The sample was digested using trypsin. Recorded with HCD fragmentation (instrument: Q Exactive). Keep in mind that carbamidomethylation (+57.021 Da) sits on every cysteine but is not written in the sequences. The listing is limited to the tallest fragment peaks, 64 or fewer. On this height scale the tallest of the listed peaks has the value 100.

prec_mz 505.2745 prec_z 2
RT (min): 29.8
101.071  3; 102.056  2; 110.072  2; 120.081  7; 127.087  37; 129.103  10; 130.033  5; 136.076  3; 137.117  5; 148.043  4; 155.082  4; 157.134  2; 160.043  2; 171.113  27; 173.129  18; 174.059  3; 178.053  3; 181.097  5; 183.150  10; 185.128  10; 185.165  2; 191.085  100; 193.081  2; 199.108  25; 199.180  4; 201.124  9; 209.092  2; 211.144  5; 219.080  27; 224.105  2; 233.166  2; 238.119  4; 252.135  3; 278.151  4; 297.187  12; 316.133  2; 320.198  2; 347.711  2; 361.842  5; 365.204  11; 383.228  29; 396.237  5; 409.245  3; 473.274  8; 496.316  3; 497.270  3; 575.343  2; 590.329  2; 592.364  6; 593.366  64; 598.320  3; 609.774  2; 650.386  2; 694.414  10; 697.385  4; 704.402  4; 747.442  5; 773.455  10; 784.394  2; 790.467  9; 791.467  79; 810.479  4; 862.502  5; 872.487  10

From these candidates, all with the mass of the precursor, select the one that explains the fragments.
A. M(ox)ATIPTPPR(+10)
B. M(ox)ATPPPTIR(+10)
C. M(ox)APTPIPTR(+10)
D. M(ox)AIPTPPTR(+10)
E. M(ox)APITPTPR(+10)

C; M(ox)APTPIPTR(+10).

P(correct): 0.99
Explained peaks: 185.128: y1 | 383.228: y3 | 496.316: y4 | 593.366: y5 | 297.187: y5^2+ | 694.414: y6 | 347.711: y6^2+ | 791.467: y7 | 396.237: y7^2+ | 862.502: y8 | 219.080: b2 | 316.133: b3 | 773.455: y7-H2O | 155.082: b2-CH4SO | 252.135: b3-CH4SO | 191.085: a2 | 473.274: precursor-CH4SO^2+ | 171.113: internal-PT-CO | 181.097: internal-PT-H2O | 183.150: internal-PI-CO | 199.108: internal-PT | 211.144: internal-PI | 409.245: internal-PTPI